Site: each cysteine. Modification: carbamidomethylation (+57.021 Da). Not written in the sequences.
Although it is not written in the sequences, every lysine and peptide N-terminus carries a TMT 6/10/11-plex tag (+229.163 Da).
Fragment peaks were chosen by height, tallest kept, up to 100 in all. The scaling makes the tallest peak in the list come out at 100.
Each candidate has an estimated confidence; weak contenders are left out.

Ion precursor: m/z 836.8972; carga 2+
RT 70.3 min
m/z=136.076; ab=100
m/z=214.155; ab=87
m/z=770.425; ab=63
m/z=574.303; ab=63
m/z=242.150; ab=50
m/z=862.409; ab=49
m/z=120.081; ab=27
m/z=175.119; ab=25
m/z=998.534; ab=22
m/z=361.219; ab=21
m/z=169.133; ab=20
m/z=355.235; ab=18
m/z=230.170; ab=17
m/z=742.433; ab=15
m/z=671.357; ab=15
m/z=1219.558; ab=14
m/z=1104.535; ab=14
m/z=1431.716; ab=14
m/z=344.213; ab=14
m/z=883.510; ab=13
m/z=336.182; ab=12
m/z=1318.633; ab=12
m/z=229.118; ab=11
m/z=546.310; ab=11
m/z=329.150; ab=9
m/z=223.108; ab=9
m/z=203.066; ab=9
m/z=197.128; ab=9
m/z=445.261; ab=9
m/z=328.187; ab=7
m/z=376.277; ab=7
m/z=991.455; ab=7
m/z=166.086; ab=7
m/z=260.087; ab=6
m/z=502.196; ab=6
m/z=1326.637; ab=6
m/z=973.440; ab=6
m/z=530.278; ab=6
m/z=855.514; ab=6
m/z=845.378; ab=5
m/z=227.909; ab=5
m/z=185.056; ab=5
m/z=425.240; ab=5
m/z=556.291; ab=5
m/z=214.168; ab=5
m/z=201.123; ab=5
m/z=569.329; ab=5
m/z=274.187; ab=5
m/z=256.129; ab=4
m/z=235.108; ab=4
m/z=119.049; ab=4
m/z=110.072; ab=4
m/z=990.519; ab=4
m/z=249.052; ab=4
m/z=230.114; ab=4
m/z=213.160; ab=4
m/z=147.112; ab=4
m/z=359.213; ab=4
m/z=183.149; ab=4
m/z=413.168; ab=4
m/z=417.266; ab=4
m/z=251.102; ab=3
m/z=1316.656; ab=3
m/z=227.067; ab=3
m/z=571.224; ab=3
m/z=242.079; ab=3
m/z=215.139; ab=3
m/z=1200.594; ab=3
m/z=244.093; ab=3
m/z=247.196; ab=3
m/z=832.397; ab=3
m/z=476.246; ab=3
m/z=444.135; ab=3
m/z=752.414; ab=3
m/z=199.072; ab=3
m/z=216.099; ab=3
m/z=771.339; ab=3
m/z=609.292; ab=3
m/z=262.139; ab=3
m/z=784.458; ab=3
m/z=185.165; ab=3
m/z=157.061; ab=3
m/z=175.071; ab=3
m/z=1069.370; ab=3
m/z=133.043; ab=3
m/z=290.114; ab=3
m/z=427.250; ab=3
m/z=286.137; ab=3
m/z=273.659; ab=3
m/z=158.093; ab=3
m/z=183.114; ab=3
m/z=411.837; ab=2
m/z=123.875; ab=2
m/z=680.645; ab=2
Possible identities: {"NTEPVLDSDGSYF": 0.99}
Modified residues: only the fixed ones | Elemental formula: C71[13C]4H110N15[15N]O27 | Calculated mass: 1671.7831 Da | Matched intensity: 43% | Cleavages seen: 10 of 12 | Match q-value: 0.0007 | Specificity: one end was not made by the enzyme
Peak annotations: 120.081 Imm-F, 136.076 Imm-Y, 166.086 y1+, 230.170 cleaved tag, 242.079 SDG-H2O internal, 260.087 SDG internal, 328.187 VLD internal, 329.150 y2+, 344.213 b1+, 417.266 a2+, 425.240 PVLD internal, 427.250 b2-H2O+, 445.261 b2+, 546.310 a3+, 556.291 b3-H2O+, 574.303 b3+, 671.357 b4+, 742.433 a5+, 752.414 b5-H2O+, 770.425 b5+, 855.514 a6+, 883.510 b6+, 998.534 b7+, 1200.594 b9+, 1326.637 b11-H2O+

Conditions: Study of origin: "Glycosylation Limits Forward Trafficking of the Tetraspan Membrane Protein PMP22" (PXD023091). The sample was obtained from Homo sapiens. Experimental condition: strain: HEK293; material: cell lysate; treatment: anti-myc co-immunoprecipitation (PMP22 bait); extract: anti-myc immunoprecipitate; method: TMT 6-plex, MudPIT LC-MS/MS. The peptides result from digestion with trypsin. Precursor fragmentation: HCD.